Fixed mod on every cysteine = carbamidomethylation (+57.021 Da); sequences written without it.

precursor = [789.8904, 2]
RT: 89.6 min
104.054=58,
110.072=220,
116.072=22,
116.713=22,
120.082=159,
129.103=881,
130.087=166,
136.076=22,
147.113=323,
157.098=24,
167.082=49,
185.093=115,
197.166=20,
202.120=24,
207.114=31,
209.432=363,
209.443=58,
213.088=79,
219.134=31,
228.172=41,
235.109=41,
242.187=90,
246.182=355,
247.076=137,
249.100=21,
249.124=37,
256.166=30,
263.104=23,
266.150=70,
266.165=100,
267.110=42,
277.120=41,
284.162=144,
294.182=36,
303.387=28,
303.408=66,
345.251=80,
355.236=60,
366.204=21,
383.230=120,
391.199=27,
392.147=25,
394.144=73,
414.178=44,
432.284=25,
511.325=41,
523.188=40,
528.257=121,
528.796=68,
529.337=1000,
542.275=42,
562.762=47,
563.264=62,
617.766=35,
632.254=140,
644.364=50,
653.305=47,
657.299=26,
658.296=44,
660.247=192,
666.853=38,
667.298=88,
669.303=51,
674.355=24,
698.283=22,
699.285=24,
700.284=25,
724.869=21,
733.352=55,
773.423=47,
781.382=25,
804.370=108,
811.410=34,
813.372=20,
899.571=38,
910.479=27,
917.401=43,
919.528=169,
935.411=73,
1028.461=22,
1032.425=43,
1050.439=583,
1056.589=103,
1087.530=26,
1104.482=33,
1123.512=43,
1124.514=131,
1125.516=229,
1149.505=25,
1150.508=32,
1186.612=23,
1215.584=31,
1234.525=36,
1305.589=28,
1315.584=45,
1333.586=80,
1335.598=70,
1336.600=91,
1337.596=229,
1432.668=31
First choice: MDFEHKFDPSVVK (high)
Mods: none; Mass error: +7.2 ppm; Matched intensity: 72%; Protein: Short/branched chain specific acyl-CoA dehydrogenase, mitochondrial (GH07925p, Q9VVU1); Protein positions: 63-75; Species: Drosophila melanogaster; Measured neutral mass: 1577.766 Da; Residues the ladder does not order: M1-D2, K6-F7
Identified fragments:
104.05: immonium M
110.07: immonium H
120.08: immonium F
129.10: y1-H2O
130.09: y1-NH3
147.11: y1
157.10: int(PS-CO)
167.08: int(PS-H2O)
185.09: int(PS)
213.09: int(DP)
228.17: y2-H2O
235.11: int(DF-CO)
246.18: y2
247.08: b2
249.10: int(EH-H2O)
249.12: int(FE-CO)
263.10: int(DF)
266.15: int(PSV-H2O)
266.17: int(HK)
267.11: int(EH)
277.12: int(FE)
284.16: int(PSV)
345.25: y3
383.23: int(PSVV)
391.20: int(KFD)
392.15: int(DFE)
394.14: b3
414.18: int(FEH)
432.28: y4
511.33: y5-H2O
523.19: b4
528.26: int(HKFD)
528.80: y9(2+)
529.34: y5
542.28: int(FEHK)
617.77: b10(2+)
632.25: a5
644.36: y6
658.30: b11-H2O(2+)
660.25: b5
666.85: y11(2+)
667.30: b11(2+)
773.42: y7-H2O
781.38: precursor-NH3(2+)
917.40: b7-H2O
919.53: y8
935.41: b7
1032.43: b8-H2O
1050.44: b8
1056.59: y9
1234.53: b10
1315.58: b11-H2O
1333.59: b11
1432.67: b12

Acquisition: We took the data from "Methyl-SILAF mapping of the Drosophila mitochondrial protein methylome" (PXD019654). Taxon: Drosophila melanogaster. Enzyme: trypsin. The spectra were recorded with HCD fragmentation.